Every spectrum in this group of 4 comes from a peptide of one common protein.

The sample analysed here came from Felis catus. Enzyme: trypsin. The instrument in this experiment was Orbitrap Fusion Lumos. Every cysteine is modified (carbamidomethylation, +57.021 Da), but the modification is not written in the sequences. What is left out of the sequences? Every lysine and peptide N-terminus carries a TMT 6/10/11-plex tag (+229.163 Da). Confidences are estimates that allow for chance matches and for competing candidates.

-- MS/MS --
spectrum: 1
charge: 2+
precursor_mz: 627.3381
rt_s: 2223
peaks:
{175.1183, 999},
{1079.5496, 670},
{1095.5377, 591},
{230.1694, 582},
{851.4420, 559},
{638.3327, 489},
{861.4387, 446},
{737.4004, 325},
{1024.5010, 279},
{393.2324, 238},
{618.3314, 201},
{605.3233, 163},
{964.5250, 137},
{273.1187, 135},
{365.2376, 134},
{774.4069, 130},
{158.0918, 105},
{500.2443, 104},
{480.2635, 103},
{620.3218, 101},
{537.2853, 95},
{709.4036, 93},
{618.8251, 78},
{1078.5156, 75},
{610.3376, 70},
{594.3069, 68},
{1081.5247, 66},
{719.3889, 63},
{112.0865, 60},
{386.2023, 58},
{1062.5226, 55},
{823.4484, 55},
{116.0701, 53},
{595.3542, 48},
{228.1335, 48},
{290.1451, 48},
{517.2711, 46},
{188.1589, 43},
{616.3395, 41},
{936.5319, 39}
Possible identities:
#1 YSGTVNLDR (99%)
Interpreted peaks: imm R-NH3 (112.0865), y1-NH3 (158.0918), y1 (175.1183), NL internal (228.1335), whole tag (230.1694), y2-NH3 (273.1187), y2 (290.1451), a1 (365.2376), y3-NH3 (386.2023), b1 (393.2324), b2 (480.2635), y4-NH3 (500.2443), y4 (517.2711), b3 (537.2853), a4 (610.3376), y5 (616.3395), precursor-H2O 2+ (618.3314), precursor-NH3 2+ (618.8251), b4-H2O (620.3218), b4 (638.3327), a5 (709.4036), b5-H2O (719.3889), b5 (737.4004), y7 (774.4069), a6 (823.4484), b6 (851.4420), y8 (861.4387), a7 (936.5319), b7 (964.5250), b8-NH3 (1062.5226), b8 (1079.5496)

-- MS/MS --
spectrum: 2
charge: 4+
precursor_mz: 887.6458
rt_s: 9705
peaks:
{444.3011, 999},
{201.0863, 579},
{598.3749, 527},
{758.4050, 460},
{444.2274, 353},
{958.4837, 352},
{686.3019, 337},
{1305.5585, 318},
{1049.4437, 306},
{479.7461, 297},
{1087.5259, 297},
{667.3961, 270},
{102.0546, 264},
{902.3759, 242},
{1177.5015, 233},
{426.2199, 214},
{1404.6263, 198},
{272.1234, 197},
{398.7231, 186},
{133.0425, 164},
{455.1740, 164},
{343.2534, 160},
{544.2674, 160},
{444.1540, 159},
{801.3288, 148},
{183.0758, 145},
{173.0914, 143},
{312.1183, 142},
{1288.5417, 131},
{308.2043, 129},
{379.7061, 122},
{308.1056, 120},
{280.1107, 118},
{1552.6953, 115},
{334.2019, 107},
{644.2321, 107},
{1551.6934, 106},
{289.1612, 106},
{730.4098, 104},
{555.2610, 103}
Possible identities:
#1 LTPGCEAEAEAEAMCFFVQQFTDMEHNR (99%)
Interpreted peaks: imm E (102.0546), imm C(cam) (133.0425), EA-CO internal (173.0914), EA-H2O internal (183.0758), EA internal (201.0863), AEA internal (272.1234), CF-CO internal (280.1107), y2 (289.1612), CF internal (308.1056), b1 (343.2534), y3 (426.2199), PGCE internal (444.1540), b2 (444.3011), CFF internal (455.1740), y4 (555.2610), b4 (598.3749), PGCEAE internal (644.2321), y5 (686.3019), a5 (730.4098), b5 (758.4050), y6 (801.3288), y7 (902.3759), b7 (958.4837), y8 (1049.4437), b8 (1087.5259), y9 (1177.5015), y10-NH3 (1288.5417), y10 (1305.5585), y11 (1404.6263), y12 (1551.6934), y12 isotope (1552.6953)

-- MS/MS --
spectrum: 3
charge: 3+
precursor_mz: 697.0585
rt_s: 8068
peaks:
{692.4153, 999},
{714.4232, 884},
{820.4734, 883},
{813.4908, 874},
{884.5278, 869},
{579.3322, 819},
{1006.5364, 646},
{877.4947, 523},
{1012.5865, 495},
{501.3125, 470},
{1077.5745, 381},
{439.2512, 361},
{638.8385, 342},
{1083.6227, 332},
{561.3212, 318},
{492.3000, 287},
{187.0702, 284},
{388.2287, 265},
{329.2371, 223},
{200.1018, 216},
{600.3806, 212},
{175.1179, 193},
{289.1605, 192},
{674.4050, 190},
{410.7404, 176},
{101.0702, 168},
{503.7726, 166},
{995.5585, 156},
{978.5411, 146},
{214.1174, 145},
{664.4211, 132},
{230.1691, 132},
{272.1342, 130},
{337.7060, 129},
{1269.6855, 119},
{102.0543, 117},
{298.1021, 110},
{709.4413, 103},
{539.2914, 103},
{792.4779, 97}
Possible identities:
#1 VYSLQGEAQAVNVLVNR (99%)
Interpreted peaks: imm Q (101.0702), imm E (102.0543), y1 (175.1179), GE internal (187.0702), AQ internal (200.1018), VN internal (214.1174), whole tag (230.1691), y2-NH3 (272.1342), y2 (289.1605), b1 (329.2371), y3 (388.2287), b2 (492.3000), y4 (501.3125), b3-H2O (561.3212), b3 (579.3322), y5 (600.3806), a4 (664.4211), b4-H2O (674.4050), b4 (692.4153), y6 (714.4232), a5 (792.4779), y7 (813.4908), b5 (820.4734), b6 (877.4947), y8 (884.5278), a7 (978.5411), y9-NH3 (995.5585), b7 (1006.5364), y9 (1012.5865), b8 (1077.5745), y10 (1083.6227), y12 (1269.6855)

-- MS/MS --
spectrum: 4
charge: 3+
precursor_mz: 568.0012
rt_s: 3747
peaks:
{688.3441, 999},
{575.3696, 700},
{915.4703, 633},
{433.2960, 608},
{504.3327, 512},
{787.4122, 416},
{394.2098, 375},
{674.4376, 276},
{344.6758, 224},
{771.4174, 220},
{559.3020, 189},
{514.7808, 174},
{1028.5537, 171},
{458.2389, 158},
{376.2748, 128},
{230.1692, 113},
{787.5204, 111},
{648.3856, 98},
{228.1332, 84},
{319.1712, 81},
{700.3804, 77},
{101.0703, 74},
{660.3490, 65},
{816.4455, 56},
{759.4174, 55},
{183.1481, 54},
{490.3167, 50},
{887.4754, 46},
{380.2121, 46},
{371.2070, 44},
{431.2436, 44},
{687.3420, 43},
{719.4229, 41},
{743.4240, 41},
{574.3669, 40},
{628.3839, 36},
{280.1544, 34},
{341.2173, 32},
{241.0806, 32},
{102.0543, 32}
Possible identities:
#1 GGSQEVQLVAAGK (99%)
Interpreted peaks: imm Q (101.0703), imm E (102.0543), VQ internal (228.1332), whole tag (230.1692), VQL internal (341.2173), y1 (376.2748), b3 (431.2436), y2 (433.2960), y3 (504.3327), b4 (559.3020), y4 (575.3696), a5 (660.3490), y5 (674.4376), b5 (688.3441), a6 (759.4174), b6 (787.4122), y6 (787.5204), a7 (887.4754), b7 (915.4703), b8 (1028.5537)

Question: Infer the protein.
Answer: Fatty acid synthase (FASN, A0ABI7YDG3).